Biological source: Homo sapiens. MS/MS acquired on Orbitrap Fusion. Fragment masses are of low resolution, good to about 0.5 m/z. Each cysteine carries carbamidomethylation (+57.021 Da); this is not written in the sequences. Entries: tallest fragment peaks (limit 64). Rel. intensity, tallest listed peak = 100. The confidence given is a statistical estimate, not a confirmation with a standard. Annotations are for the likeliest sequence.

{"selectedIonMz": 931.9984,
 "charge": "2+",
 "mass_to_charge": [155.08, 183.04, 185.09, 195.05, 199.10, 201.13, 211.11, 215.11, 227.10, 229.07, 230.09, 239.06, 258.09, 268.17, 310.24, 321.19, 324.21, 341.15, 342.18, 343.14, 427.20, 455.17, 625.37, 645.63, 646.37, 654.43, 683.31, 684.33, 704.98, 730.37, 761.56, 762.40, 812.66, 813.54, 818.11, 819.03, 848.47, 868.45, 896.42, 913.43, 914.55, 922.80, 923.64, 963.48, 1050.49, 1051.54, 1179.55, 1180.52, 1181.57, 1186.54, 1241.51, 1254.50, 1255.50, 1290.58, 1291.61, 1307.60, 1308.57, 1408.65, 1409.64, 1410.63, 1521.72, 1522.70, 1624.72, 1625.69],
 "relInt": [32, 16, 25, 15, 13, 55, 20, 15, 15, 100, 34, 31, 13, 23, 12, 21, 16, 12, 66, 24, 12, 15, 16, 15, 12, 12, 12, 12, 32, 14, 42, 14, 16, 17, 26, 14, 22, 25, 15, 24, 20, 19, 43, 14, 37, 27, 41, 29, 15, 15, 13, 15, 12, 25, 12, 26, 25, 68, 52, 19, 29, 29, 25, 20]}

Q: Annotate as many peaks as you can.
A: 155.08 -> y1; 201.13 -> a2; 211.11 -> b2-H2O; 229.07 -> b2; 268.17 -> y2; 324.21 -> b3-H2O; 342.18 -> b3; 427.20 -> a4; 455.17 -> b4; 625.37 -> y5; 654.43 -> y11++; 684.33 -> b6; 704.98 -> y12++; 761.56 -> y6 or y13++; 813.54 -> b7; 818.11 -> y14++; 848.47 -> y7; 922.80 -> precursor-H2O++; 963.48 -> y8; 1050.49 -> y9; 1051.54 -> y9 isotope; 1179.55 -> y10; 1180.52 -> y10 isotope; 1290.58 -> y11-NH3; 1291.61 -> y11-NH3 isotope; 1307.60 -> y11; 1308.57 -> y11 isotope; 1408.65 -> y12; 1409.64 -> y12 isotope; 1521.72 -> y13; 1522.70 -> y13 isotope

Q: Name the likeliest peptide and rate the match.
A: EVILTQESDSK(+8)EEVIK(+8) (0.99)

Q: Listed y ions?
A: y1, y2, y5, y7, y8, y9, y10, y11, y12, y13 and y14.

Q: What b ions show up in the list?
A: b2, b3, b4, b6 and b7.

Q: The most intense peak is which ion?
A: It is b2 at m/z 229.07: the first 2 residues (EV), charge 1+.

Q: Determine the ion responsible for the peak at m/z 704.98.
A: m/z: 704.98 | Ion: y12++ | Description: the last 12 residues (TQESDSKEEVIK), charge 2+